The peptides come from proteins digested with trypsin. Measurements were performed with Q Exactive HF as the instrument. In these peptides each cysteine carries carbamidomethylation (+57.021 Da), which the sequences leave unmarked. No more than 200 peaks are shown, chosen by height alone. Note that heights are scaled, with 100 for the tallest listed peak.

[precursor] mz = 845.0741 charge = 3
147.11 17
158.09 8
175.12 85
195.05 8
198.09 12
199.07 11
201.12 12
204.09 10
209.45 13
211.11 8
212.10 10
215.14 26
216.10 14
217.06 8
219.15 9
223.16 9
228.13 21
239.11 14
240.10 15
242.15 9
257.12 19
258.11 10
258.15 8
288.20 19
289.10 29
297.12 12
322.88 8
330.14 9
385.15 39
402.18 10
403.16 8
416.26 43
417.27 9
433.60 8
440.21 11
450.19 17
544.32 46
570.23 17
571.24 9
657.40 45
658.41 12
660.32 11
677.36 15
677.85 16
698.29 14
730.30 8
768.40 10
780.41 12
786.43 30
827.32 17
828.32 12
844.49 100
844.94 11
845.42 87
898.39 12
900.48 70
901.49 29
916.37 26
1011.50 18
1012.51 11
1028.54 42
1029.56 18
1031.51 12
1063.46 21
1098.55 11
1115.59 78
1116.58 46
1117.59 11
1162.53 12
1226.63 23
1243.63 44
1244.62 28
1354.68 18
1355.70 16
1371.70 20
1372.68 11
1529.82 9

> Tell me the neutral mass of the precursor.
With 1.00728 as the proton mass, (m/z − 1.00728) × 3 = 2532.200 Da.

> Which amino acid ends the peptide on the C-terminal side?
That is arginine (R).

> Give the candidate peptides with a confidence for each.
{"ELCQGQEAFVQQSQNELQQIR": 0.99}

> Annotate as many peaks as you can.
{"175.12": "y1", "1115.59": "y9", "900.48": "y7", "544.32": "y4", "657.40": "y5", "1243.63": "y10", "416.26": "y3", "1028.54": "y8", "385.15": "b3-H2O", "786.43": "y6", "289.10": "CQ internal", "215.14": "a2", "916.37": "b8", "1226.63": "y10-NH3", "228.13": "VQ internal", "1063.46": "b9", "1371.70": "y11", "257.12": "QQ internal", "288.20": "y2", "1354.68": "y11-NH3", "1011.50": "y8-NH3", "570.23": "b5-H2O", "827.32": "b7-H2O", "240.10": "QE-H2O internal", "216.10": "QS internal", "698.29": "b6-H2O", "828.32": "b7-H2O isotope", "1162.53": "b10", "198.09": "QS-H2O internal", "658.41": "y5 isotope", "1098.55": "y9-NH3", "1012.51": "y8-NH3 isotope", "402.18": "LCQ internal", "258.11": "QE internal", "417.27": "y3 isotope", "330.14": "SQN internal", "242.15": "LQ internal", "158.09": "y1-NH3", "403.16": "b3"}

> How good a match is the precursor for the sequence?
A theoretical m/z of 845.0748 puts the error at -0.9 ppm.

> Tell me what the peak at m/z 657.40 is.
The identity of the m/z 657.40 peak is y5: the last 5 residues (LQQIR), charge 1+.

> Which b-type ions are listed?
b3, b8, b9 and b10.